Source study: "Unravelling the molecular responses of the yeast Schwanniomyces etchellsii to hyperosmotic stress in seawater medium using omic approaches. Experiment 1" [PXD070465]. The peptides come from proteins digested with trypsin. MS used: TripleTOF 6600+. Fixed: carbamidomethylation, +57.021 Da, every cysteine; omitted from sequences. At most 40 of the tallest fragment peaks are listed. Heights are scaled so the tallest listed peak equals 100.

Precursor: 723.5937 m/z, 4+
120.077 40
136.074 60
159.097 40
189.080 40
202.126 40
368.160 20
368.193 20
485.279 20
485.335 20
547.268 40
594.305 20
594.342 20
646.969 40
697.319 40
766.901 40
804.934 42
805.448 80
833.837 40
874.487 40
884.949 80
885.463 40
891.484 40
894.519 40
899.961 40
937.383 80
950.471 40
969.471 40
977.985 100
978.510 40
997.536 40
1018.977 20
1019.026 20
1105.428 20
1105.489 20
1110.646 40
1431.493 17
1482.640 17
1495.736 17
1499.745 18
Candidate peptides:
- GETDEEYLWCIEQQLFAFKDNKK	low
Annotation:
m/z 120.077: immonium F
m/z 136.074: immonium Y
m/z 804.934: y13 2+
m/z 884.949: y14 2+
m/z 937.383: b8
m/z 969.471: y15-NH3 2+
m/z 977.985: y15 2+
m/z 997.536: y8
m/z 1105.428: b9-H2O